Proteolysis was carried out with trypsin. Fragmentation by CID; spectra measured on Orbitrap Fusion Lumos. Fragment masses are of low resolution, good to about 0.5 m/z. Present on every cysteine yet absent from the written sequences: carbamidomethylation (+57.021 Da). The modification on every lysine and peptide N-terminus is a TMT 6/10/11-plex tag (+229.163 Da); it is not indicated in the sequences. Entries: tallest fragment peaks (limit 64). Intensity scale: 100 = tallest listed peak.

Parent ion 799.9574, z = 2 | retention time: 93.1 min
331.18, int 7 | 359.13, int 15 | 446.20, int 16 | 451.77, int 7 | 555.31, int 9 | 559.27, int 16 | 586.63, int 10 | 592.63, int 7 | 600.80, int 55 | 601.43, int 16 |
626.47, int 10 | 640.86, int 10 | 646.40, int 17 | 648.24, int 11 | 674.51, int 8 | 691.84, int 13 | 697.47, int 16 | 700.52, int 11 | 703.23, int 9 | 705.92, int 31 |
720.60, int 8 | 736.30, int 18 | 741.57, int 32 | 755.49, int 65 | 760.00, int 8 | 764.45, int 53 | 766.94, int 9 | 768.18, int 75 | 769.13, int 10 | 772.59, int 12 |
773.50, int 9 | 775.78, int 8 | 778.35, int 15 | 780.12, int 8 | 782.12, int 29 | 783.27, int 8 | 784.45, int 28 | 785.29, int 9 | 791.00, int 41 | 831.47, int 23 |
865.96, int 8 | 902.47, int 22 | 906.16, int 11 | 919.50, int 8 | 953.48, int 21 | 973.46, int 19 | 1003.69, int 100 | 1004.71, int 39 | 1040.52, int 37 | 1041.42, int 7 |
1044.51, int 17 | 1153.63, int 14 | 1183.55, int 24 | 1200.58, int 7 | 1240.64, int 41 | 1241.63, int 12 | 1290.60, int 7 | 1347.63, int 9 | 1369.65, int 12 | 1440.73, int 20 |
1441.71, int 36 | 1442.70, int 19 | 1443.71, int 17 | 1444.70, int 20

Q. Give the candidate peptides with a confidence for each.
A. ESLSGQAAARPLVA
Match confidence: 0.99

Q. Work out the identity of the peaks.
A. b13++ (755.49), b10++ (600.80), precursor-H2O++ (791.00), y13 (1240.64), y11 (1040.52), b12++ (705.92), b10-NH3 (1183.55), b6 (831.47), b7 (902.47), y10 (953.48), b8 (973.46), b9 (1044.51), b4 (646.40), b3 (559.27), b2 (446.20), y7 (697.47), b1 (359.13), y12 (1153.63), y13 isotope (1241.63), y6 (626.47), y5 (555.31), b5 (703.23), b10 (1200.58), a1 (331.18), y11 isotope (1041.42)

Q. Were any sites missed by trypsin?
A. None were missed.

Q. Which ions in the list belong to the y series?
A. y5, y6, y7, y10, y11, y12 and y13.